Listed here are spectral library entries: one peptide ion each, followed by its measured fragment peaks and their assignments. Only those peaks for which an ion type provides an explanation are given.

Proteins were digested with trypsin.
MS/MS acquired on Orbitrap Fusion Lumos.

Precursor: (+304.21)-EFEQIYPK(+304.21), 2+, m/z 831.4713
(548.373 1.000) y2
(838.426 0.596) b4
(951.510 0.505) b5
(1114.574 0.370) b6
(711.436 0.333) y3
(434.257 0.241) b1
(710.368 0.238) b3
(451.320 0.131) y1
(581.325 0.124) b2
(923.516 0.102) a5
(1086.581 0.092) a6
(810.428 0.077) a4
(824.518 0.062) y4
(305.214 0.056) intact tag
(406.262 0.054) a1
(682.371 0.051) a3
(1228.686 0.041) y7
(405.176 0.037) int. FEQ
(1081.619 0.034) y6
(553.331 0.033) a2
(822.470 0.027) precursor-18^2
Confidence: high